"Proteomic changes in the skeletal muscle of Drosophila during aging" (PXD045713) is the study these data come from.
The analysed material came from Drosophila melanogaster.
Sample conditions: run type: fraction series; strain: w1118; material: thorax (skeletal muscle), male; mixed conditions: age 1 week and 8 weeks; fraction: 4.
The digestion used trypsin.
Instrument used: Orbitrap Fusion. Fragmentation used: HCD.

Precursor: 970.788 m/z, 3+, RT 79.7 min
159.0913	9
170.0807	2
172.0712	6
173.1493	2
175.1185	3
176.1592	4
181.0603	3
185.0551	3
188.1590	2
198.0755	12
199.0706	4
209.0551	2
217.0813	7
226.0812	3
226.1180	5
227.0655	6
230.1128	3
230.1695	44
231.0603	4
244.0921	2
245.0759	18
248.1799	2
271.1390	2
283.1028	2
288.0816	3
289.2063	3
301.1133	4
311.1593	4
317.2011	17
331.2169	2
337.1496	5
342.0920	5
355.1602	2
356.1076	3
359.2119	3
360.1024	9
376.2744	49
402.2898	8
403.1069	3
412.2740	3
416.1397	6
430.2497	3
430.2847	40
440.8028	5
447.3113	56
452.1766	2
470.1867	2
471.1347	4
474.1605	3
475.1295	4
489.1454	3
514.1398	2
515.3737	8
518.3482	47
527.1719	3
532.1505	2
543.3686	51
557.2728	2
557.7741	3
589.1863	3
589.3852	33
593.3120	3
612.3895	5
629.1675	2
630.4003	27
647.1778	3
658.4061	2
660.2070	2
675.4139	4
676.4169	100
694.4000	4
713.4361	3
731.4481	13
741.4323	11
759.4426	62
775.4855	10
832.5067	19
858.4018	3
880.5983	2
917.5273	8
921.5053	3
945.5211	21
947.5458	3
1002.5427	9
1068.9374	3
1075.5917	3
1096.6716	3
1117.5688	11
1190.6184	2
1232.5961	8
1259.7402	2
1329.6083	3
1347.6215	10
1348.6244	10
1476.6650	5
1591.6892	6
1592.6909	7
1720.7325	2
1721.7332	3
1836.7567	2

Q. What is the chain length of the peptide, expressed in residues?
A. A total of 23 residues.

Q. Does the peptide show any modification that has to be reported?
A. Yes, the following: a TMT 6/10/11-plex tag on the N-terminus and a TMT 6/10/11-plex tag on K23.

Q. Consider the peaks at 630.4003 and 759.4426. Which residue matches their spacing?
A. Subtraction gives 129.0423, which matches the residue mass of glutamate (E) (129.0426).

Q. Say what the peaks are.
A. 376.2744 y1 +K[+229.1629]; 447.3113 y2 +A; 518.3482 y3 +A; 589.3852 y4 +A; 676.4169 y5 +S; 775.4855 y6 +V; 832.5067 y7 +G; 1075.5917 y9 +EN; 1190.6184 y10 +D; 317.2011 b1 +[+229.1629]-S; 430.2847 b2 +L; 543.3686 b3 +I; 630.4003 b4 +S; 759.4426 b5 +E; 945.5211 b6 +W; 1002.5427 b7 +G; 1117.5688 b8 +D; 1232.5961 b9 +D; 1347.6215 b10 +D; 1476.6650 b11 +E; 1591.6892 b12 +D; 1720.7325 b13 +E; 658.4061 y5-H2O; 412.2740 b2-H2O; 612.3895 b4-H2O; 741.4323 b5-H2O; 1329.6083 b10-H2O; 289.2063 a1; 402.2898 a2; 515.3737 a3; 731.4481 a5; 917.5273 a6; 172.0712 int NG; 199.0706 int SE-H2O; 217.0813 int SE; 226.0812 int EN-H2O; 227.0655 int DE-H2O; 230.1128 int SAA; 231.0603 int DD; 244.0921 int EN; 245.0759 int DE; 271.1390 int NGV; 283.1028 int ENG-H2O; 288.0816 int GDD; 301.1133 int ENG; 342.0920 int DDE-H2O; 360.1024 int DDE; 403.1069 int GDDD; 416.1397 int DENG; 474.1605 int WGDD; 475.1295 int DDDE; 489.1454 int DEDE; 159.0913 immonium W; 230.1695 cleaved tag; 1348.6244 b10 13C; 1592.6909 b12 13C; 1721.7332 b13 13C

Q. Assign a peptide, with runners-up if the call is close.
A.
1) [+229.1629]-SLISEWGDDDEDEDENGVSAAAK[+229.1629]: very strong

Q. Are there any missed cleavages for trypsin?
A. Missed cleavages: none.

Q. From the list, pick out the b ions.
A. b1, b2, b3, b4, b5, b6, b7, b8, b9, b10, b11, b12 and b13.

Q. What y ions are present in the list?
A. y1, y2, y3, y4, y5, y6, y7, y9 and y10.

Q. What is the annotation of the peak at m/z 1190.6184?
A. The identity of the m/z 1190.6184 peak is y10: the last 10 residues (DENGVSAAAK), charge 1+.